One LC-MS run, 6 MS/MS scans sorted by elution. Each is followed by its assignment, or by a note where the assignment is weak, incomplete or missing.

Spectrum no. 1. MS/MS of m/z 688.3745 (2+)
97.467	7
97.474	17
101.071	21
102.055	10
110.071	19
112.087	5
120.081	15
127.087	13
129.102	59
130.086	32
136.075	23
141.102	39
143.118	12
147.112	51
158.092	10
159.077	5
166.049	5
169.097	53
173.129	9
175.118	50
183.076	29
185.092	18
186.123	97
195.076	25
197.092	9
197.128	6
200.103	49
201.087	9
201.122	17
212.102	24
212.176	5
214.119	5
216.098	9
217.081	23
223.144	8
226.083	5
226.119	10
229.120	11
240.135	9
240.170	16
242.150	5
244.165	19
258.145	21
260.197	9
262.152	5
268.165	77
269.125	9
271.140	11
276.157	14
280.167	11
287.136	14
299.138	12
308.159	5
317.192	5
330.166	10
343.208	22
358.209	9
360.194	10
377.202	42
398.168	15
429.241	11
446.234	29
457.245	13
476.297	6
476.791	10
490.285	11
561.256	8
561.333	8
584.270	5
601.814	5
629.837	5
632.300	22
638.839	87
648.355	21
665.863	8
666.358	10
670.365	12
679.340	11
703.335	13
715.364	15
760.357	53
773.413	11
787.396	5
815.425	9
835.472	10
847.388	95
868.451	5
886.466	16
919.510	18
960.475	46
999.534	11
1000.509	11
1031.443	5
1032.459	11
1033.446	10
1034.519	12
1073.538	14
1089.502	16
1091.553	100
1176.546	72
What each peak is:
147.112 → y1
276.157 → y2
377.202 → y3
490.285 → y4
561.333 → y5
648.355 → y6
919.510 → y9
1034.519 → y10
1091.553 → y11
638.839 → y12++
457.245 → b4
308.159 → b6++
815.425 → b8
886.466 → b9
999.534 → b10
129.102 → y1-H2O
130.086 → y1-NH3
258.145 → y2-H2O
1073.538 → y11-H2O
629.837 → y12-H2O++
268.165 → b2-NH3
868.451 → b9-H2O
102.055 → Imm-E
Shortlist:
#1 VK(cam)GDGTISAITEK, probability 70%
#2 another sequence or form, probability 30%
Neutral mass: 1374.734 Da

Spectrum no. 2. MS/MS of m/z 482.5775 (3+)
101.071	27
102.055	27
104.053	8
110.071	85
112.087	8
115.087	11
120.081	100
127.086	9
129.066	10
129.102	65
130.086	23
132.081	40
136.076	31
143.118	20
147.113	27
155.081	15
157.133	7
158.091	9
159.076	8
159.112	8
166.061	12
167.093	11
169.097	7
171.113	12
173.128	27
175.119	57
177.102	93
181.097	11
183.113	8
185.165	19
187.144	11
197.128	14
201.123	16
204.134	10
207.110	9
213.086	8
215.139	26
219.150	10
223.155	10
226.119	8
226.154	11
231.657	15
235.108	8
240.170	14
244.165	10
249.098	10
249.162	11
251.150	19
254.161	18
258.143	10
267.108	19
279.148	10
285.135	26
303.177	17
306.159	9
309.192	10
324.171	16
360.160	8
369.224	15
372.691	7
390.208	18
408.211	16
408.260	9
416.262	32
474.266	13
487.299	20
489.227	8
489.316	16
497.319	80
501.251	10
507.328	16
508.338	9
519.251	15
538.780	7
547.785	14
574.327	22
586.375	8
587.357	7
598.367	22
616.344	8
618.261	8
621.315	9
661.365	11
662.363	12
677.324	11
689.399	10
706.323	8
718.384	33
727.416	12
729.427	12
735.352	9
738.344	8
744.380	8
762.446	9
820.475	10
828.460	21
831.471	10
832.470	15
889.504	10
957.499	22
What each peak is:
147.113 → y1
244.165 → y2
497.319 → y4
249.162 → y4++
598.367 → y5
727.416 → y6
828.460 → y7
957.499 → y8
547.785 → y9++
621.315 → y10++
489.227 → b3
618.261 → b4
360.160 → b5++
129.102 → y1-H2O
130.086 → y1-NH3
226.154 → y2-H2O
538.780 → y9-H2O++
177.102 → a1
324.171 → a2
102.055 → Imm-E
110.071 → Imm-H
112.087 → Imm-R-NH3
120.081 → Imm-F
Shortlist:
#1 (cam)-FFHETETPRPK, probability 85%
#2 another sequence or form, probability 15%
PTMs: carbamidomethylation on the N-terminus
Theoretical neutral mass: 1444.7099 Da
Protein: NADH dehydrogenase [ubiquinone] 1 alpha subcomplex subunit 6 (Ndufa6, Q9CQZ5)
Organism: Mus musculus
Neutral mass: 1444.711 Da

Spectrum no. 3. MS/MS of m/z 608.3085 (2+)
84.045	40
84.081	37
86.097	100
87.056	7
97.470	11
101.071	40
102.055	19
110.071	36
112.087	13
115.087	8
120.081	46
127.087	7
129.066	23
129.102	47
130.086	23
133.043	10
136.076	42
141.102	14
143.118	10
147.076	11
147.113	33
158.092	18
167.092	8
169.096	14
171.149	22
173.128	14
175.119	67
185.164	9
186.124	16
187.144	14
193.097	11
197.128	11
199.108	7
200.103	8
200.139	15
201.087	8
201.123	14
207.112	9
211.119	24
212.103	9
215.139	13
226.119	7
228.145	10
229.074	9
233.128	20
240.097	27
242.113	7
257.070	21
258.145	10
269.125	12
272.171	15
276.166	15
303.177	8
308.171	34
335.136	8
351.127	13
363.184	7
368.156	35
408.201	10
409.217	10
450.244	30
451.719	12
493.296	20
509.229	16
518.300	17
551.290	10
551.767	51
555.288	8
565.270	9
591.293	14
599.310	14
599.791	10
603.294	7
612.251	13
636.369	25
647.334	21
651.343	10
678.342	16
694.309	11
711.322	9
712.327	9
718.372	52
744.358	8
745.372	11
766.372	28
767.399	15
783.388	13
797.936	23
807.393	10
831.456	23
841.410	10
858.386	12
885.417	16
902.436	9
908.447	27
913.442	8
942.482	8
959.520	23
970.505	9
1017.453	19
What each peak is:
175.119 → y1
303.177 → y2
450.244 → y3
565.270 → y4
694.309 → y5
807.393 → y6
908.447 → y7
551.767 → y8++
308.171 → b2
409.217 → b3
651.343 → b5
766.372 → b6
913.442 → b7
158.092 → y1-NH3
599.310 → p-H2O++
599.791 → p-NH3++
84.045 → Imm-E-H2O
86.097 → Imm-L/I
101.071 → Imm-Q
102.055 → Imm-E
110.071 → Imm-H
112.087 → Imm-R-NH3
120.081 → Imm-F
Shortlist:
#1 IH(cam)TLEDFQR, probability 75%
#2 another sequence or form, probability 25%
Neutral mass: 1214.602 Da

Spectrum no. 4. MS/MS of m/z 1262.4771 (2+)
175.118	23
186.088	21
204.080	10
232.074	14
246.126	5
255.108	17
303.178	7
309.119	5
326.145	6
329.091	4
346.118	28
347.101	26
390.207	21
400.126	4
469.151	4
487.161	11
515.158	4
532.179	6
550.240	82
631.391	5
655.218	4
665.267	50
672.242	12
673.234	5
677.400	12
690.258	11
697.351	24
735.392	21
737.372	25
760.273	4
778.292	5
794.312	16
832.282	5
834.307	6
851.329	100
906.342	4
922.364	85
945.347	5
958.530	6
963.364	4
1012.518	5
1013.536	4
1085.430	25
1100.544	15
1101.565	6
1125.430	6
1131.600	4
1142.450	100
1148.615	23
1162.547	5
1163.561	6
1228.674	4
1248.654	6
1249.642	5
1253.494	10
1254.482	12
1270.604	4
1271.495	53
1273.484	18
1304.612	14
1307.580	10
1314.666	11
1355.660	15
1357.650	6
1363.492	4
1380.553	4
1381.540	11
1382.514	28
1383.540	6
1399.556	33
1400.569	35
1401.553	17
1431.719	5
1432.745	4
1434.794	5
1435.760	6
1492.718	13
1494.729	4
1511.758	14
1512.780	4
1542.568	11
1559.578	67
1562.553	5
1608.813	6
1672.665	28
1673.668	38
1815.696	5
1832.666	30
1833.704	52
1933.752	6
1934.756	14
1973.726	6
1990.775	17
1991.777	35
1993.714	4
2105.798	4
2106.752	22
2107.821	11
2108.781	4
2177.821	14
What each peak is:
175.118 → y1
303.178 → y2
390.207 → y3
550.240 → y4
665.267 → y5
794.312 → y6
851.329 → y7
922.364 → y8
1085.430 → y9
1142.450 → y10
1271.495 → y11
1399.556 → y12
1559.578 → y13
1672.665 → y14
1832.666 → y15
1933.752 → y16
1990.775 → y17
2105.798 → y18
186.088 → b2
346.118 → b3
532.179 → b5
690.258 → b7
963.364 → b9
834.307 → y7-NH3
1125.430 → y10-NH3
1253.494 → y11-H2O
1254.482 → y11-NH3
1381.540 → y12-H2O
1382.514 → y12-NH3
1542.568 → y13-NH3
1815.696 → y15-NH3
1973.726 → y17-NH3
329.091 → b3-NH3
400.126 → b4-NH3
515.158 → b5-NH3
672.242 → b7-H2O
673.234 → b7-NH3
832.282 → b8-H2O
945.347 → b9-H2O
1363.492 → b12-NH3
204.080 → C(cam)A-CO internal
232.074 → C(cam)A internal
347.101 → C(cam)AN(deam) internal
1400.569 → y12 iso1
1673.668 → y14 iso1
1934.756 → y16 iso1
1991.777 → y17 iso1
Shortlist:
#1 GQC(cam)AN(deam)GTC(cam)LC(cam)QEGYAGEDC(cam)SQR picked at isotope +2, probability 90%
PTMs: carbamidomethylation on C3, deamidation on N5, carbamidomethylation on C8, carbamidomethylation on C10 and carbamidomethylation on C19
Theoretical neutral mass: 2520.9363 Da
Protein: Tenascin-R (Tnr, Q8BYI9)
Organism: Mus musculus
Neutral mass: 2522.940 Da (M+2 peak)

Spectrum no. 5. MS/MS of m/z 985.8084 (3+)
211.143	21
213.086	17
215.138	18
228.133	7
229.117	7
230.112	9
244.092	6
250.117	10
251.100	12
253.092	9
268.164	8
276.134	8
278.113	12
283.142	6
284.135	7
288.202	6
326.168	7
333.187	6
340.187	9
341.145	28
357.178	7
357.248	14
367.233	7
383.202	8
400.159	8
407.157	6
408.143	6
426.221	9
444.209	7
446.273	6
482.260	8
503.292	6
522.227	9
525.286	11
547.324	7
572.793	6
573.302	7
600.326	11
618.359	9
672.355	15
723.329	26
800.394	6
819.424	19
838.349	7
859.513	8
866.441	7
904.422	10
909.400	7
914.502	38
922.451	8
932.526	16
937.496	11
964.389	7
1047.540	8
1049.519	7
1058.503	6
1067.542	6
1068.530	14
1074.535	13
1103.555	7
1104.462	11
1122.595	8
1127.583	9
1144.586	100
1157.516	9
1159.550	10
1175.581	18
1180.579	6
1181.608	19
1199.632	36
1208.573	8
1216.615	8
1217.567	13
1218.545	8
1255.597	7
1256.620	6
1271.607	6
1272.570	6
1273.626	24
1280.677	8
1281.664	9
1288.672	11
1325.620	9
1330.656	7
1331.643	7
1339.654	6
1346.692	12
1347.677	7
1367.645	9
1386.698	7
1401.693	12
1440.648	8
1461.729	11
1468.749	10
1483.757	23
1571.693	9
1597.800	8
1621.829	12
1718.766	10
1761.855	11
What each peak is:
426.221 → y3
525.286 → y4
672.355 → y5
819.424 → y6
932.526 → y7
1047.540 → y8
1144.586 → y9
572.793 → y9++
1273.626 → y10
1386.698 → y11
1483.757 → y12
1597.800 → y13
1159.550 → y18++
922.451 → b8
1127.583 → y9-NH3
1255.597 → y10-H2O
1256.620 → y10-NH3
522.227 → b5-H2O
904.422 → b8-H2O
326.168 → PDI internal
340.187 → PLE internal
341.145 → PDQ internal
Shortlist:
#1 QAPDQPWVFQC(cam)NPLEPDIFFVNHR picked at isotope +1, probability 95%
PTMs: carbamidomethylation on C11
Theoretical neutral mass: 2953.3970 Da
Protein: NACHT and WD repeat domain-containing protein 2 (Nwd2, Q6P5U7)
Organism: Mus musculus
Neutral mass: 2954.403 Da (M+1 peak)

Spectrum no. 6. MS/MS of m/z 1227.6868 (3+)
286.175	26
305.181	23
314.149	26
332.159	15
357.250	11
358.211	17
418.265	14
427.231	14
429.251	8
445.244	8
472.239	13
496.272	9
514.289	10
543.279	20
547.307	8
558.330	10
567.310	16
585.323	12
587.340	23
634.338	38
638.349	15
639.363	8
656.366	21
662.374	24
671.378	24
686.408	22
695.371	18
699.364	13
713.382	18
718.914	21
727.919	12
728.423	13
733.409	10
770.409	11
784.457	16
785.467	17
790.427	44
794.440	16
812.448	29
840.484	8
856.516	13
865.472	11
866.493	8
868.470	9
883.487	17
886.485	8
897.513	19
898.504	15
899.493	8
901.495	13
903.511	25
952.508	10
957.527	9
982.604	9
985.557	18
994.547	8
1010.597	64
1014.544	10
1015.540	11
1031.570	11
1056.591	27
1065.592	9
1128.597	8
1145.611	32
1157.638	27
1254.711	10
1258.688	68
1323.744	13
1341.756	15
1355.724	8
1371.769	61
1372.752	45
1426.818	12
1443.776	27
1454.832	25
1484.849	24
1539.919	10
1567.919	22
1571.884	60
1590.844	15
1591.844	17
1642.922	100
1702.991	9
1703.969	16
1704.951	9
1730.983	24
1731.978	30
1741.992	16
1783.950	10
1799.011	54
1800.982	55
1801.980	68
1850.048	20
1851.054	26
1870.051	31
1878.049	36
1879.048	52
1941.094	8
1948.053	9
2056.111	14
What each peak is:
305.181 → y3
418.265 → y4
547.307 → y5
634.338 → y6
733.409 → y7
790.427 → y8
903.511 → y9
1031.570 → y10
1145.611 → y11
1258.688 → y12
1443.776 → y14
1590.844 → y15
1800.982 → y17
1948.053 → y18
897.513 → b9
1010.597 → b10
1254.711 → b12
1341.756 → b13
671.378 → b13++
1454.832 → b14
727.919 → b14++
1567.919 → b15
784.457 → b15++
1730.983 → b16
1878.049 → b17
886.485 → y9-NH3
1014.544 → y10-NH3
1355.724 → y13-NH3
713.382 → y14-H2O++
1783.950 → y17-NH3
1323.744 → b13-H2O
662.374 → b13-H2O++
718.914 → b14-H2O++
982.604 → a10
1539.919 → a15
1702.991 → a16
1850.048 → a17
286.175 → ATL internal
314.149 → PFS-H2O internal
332.159 → PFS internal
358.211 → IPF internal
429.251 → PLFA internal
445.244 → IPFS internal
558.330 → PFSII internal
728.423 → b14++ iso1
1015.540 → y10-NH3 iso1
1591.844 → y15 iso1
1731.978 → b16 iso1
1801.980 → y17 iso1
1851.054 → a17 iso1
1879.048 → b17 iso1
Shortlist:
#1 GLGATLLRDIPFSIIYFPLFANLNQLGVSELTGK picked at isotope +3, probability 99%
PTMs: none
Theoretical neutral mass: 3677.0233 Da
Protein: Mitochondrial glutamate carrier 2 (Slc25a18, Q9DB41)
Organism: Mus musculus
Neutral mass: 3680.039 Da (M+3 peak)

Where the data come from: Origin (species): Mus musculus. Recorded for this sample: genotype: wild type. Enzymatic digestion was performed using trypsin. Run on Q Exactive Plus, fragmented with HCD.